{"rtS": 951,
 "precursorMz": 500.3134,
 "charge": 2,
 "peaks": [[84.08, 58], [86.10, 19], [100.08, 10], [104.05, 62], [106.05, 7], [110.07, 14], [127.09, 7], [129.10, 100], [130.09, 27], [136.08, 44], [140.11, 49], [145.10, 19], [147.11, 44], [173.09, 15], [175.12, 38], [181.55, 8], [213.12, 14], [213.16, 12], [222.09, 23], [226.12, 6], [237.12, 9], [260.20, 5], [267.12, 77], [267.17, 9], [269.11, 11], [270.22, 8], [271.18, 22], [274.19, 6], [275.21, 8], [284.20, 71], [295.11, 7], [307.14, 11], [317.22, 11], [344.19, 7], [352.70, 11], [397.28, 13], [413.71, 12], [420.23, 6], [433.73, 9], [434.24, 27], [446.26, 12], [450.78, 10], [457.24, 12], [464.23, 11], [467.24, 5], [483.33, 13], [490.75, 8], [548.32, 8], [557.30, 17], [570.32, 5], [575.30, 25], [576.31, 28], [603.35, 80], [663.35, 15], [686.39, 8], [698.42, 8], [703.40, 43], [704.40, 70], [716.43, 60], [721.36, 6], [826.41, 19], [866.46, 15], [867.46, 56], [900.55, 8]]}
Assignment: VK[Propionyl]LPSGSKK [90%]
Modifications: propionylation on K2
Chemical formula: C45H82N12O13
Share of listed intensity explained: 36%
Organism: Homo sapiens
Order not shown by the fragments: P4-S7
Assigned peaks:
| m/z | ion |
|---|---|
| 129.10 | y1-H2O |
| 603.35 | y6 |
| 284.20 | b2 |
| 716.43 | y7 |
| 84.08 | Imm-K-NH3 |
| 147.11 | y1 |
| 130.09 | y1-NH3 |
| 86.10 | Imm-L/I |
| 397.28 | b3 |
| 457.24 | internal PSGSK |
| 450.78 | y8 2+ |
| 267.17 | b2-NH3 |
| 900.55 | y8 |
| 698.42 | y7-H2O |
| 275.21 | y2 |

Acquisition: Organisms in this study: Escherichia coli and Homo sapiens. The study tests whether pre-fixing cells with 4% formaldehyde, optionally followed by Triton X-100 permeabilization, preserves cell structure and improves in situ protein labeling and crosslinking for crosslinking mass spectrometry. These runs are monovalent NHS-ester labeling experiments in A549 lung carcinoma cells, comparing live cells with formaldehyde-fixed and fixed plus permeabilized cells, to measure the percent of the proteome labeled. Sample details: strain: A549; material: cells; treatment: 4% formaldehyde fixation; dose: 1 mM labeling reagent; time: 30 min labeling; medium: Ham's F-12K with 10% FBS. Cleaved with trypsin. The fragmentation method was HCD, and the measurements were made on Orbitrap Eclipse.